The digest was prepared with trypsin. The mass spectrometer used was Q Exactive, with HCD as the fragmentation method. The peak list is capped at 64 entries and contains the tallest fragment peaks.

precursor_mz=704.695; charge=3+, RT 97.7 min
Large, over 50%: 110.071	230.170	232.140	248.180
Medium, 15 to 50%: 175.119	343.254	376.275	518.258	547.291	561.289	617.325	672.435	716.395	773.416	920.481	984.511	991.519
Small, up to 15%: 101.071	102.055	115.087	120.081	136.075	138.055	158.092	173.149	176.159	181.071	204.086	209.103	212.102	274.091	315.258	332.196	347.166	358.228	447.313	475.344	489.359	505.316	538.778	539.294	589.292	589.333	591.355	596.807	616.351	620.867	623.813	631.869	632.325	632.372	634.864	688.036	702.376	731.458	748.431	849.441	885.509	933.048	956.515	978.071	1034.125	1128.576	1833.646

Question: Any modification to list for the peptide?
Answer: Yes. Modification entry: a TMT 6/10/11-plex tag on the N-terminus and carbamidomethylation on C2.

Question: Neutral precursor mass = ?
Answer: It comes to 2111.063 Da, via (m/z − 1.00728) × 3.

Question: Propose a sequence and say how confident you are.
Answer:
1) (tmt)-QC(cam)VVGPNHAAFLLEDGR [high, 90%]

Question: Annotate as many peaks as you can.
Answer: 110.071 is Imm-H, 230.170 is tag ion, 232.140 is y_2, 920.481 is y_8, 716.395 is b_4, 984.511 is b_7, 617.325 is b_3, 773.416 is b_5, 991.519 is y_9, 561.289 is b_8^2+, 518.258 is b_2, 175.119 is y_1, 849.441 is y_7, 120.081 is Imm-F, 596.807 is b_9^2+, 632.325 is b_10^2+, 158.092 is y_1-NH3, 358.228 is b_1, 102.055 is Imm-E, 209.103 is int HA, 589.292 is y_5, 589.333 is a_3, 101.071 is Imm-Q, 702.376 is y_6, 956.515 is a_7, 212.102 is int PN, 347.166 is y_3, 623.813 is b_10-NH3^2+, 1128.576 is y_10, 332.196 is int AFL

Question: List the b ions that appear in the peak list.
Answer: b1, b2, b3, b4, b5, b7, b8, b9 and b10.

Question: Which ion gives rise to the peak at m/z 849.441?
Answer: The m/z 849.441 peak is y_7, meaning the last 7 residues (FLLEDGR), charge 1+.